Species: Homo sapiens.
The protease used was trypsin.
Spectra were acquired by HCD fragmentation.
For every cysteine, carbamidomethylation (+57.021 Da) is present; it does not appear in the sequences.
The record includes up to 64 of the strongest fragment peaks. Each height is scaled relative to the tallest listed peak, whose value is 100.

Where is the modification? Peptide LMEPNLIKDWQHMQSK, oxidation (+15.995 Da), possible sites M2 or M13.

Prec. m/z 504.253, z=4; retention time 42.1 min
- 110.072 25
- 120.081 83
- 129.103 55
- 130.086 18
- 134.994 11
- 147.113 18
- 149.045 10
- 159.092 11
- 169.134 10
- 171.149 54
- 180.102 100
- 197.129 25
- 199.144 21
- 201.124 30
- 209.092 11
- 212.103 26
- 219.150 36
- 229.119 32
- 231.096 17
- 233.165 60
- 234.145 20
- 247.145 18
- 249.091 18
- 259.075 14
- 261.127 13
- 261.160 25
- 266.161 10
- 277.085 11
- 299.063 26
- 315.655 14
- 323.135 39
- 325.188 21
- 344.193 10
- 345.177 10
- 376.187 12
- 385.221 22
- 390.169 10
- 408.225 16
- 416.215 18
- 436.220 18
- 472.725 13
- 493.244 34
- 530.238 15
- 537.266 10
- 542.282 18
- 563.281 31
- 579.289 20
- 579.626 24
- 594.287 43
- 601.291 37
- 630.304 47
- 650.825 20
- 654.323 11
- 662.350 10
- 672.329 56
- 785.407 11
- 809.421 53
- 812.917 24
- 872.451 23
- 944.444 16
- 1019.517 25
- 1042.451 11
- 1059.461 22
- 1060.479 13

Result: site M2, LM[Oxidation]EPNLIKDWQHMQSK. Modification at M2 explains y4 at 493.244, y5 at 630.304 and y13^2 at 812.917; modification at M13 does not.

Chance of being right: 0.99
Assignments: 129.10: y1-18, 809.42: b7-18, 630.30: y5, 594.29: y9^2, 493.24: y4, 110.07: imm H, 197.13: b2-64, 812.92: y13^2, 1059.46: y8, 325.19: internal PNL, 650.83: y10^2, 234.15: y2, 130.09: y1-17, 542.28: y13^3, 147.11: y1, 944.44: y7, 530.24: y8^2, 315.66: y5^2, 261.13: b2, 472.73: y7^2, 1042.45: y8-17, 159.09: imm W, 390.17: b3, 345.18: y3-17, 344.19: y3-18, 537.27: b5-64